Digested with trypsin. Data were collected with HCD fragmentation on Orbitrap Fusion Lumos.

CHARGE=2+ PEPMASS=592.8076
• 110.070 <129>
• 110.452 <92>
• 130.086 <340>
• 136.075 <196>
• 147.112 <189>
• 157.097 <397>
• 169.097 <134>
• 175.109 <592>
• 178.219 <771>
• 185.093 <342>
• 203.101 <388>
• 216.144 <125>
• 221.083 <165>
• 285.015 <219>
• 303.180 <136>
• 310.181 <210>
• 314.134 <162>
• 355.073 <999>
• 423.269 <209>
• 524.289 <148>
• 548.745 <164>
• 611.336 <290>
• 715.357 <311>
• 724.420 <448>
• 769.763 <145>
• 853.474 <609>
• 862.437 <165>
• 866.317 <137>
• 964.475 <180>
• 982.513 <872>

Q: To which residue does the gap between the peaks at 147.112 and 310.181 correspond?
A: That is a gap of 163.069, so it matches tyrosine (Y) (residue mass 163.063).

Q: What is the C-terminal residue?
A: Lysine, written K.

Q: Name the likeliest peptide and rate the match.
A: TTEELSTLYK, 99%

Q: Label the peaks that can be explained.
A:
y(1)-NH3	130.09
Imm-Y	136.08
y(1)	147.11
a(2)	175.11
b(2)-H2O	185.09
b(2)	203.10
y(2)	310.18
b(3)-H2O	314.13
y(5)	611.34
y(6)	724.42
y(7)	853.47
y(8)	982.51

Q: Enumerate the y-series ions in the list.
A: y1, y2, y5, y6, y7 and y8.

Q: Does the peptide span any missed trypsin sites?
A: None present.

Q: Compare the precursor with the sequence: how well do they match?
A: Calculated m/z: 592.8059; error: +2.9 ppm.